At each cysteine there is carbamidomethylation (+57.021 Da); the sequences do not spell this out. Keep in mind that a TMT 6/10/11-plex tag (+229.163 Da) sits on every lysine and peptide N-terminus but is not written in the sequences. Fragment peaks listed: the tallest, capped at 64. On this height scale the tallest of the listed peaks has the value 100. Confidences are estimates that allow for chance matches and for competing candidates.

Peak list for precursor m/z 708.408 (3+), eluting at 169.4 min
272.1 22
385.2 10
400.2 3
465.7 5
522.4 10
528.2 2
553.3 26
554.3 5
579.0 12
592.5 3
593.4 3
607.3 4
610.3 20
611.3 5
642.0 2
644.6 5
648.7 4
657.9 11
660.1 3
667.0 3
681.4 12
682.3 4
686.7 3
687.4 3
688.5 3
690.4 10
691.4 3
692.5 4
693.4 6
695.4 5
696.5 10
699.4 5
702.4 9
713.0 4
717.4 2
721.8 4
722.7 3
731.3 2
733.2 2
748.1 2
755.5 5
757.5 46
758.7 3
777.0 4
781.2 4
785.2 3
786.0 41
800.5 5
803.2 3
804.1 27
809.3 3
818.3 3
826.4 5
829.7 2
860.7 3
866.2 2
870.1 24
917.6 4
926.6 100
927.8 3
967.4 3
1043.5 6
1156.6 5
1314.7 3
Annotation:
272.1 → y2+ +PR
385.2 → y3+ +L
553.3 → y5+ +PA
610.3 → y6+ +G
681.4 → y7+ +A
967.4 → y10+ +GTQ
731.3 → b5+
1043.5 → b8+ +QAI
522.4 → b8++
1156.6 → b9+ +L
579.0 → b9++
607.3 → b10++ +G
1314.7 → b11+ +T
657.9 → b11++
721.8 → b12++ +Q
757.5 → b13++ +A
786.0 → b14++ +G
870.1 → b16++ +PA
926.6 → b17++ +L
702.4 → precursor-H2O+++
554.3 → y5+ 13C
611.3 → y6+ 13C
682.3 → y7+ 13C
Leading candidate: AEAMVQAILGTQAGPALPR [90%]
Mods: only the fixed ones | Monoisotopic mass: 2122.1771 Da | Cleavages seen: 10 of 18 | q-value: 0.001 | Protein: Harmonin-binding protein USHBP1 (USHBP1, Q8N6Y0) | Location: 458-476 | Taxon: Homo sapiens

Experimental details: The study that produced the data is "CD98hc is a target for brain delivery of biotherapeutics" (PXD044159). Species: Homo sapiens. Protease: trypsin. Spectra were acquired by CID fragmentation; the instrument was Orbitrap Fusion. MS2 resolution: low (0.5 m/z tolerance).